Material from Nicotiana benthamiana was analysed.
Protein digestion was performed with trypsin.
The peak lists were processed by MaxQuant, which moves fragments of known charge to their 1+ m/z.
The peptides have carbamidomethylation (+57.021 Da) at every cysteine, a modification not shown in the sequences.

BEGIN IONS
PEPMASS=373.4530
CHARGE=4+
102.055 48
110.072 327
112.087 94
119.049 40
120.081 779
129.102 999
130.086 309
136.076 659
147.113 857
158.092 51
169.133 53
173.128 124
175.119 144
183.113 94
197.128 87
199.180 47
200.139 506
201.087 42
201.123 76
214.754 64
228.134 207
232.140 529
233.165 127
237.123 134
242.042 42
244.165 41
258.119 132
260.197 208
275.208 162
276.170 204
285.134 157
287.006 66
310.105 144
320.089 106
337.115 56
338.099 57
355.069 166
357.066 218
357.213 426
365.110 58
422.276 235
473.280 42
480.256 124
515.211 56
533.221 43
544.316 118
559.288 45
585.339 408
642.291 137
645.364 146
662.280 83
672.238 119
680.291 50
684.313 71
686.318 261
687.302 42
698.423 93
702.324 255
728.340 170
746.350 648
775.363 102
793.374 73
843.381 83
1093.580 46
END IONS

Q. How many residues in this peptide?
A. 12 residues in total.

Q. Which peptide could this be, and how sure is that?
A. IFHHNGSLYFKK
How sure: 99%

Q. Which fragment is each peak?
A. {"147.113": "y1", "275.208": "y2", "422.276": "y3", "585.339": "y4", "698.423": "y5", "1093.580": "y9", "793.374": "b7", "129.102": "y1-H2O", "130.086": "y1-NH3", "775.363": "b7-H2O", "233.165": "a2", "110.072": "immonium H", "120.081": "immonium F", "136.076": "immonium Y"}

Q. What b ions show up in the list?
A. b7.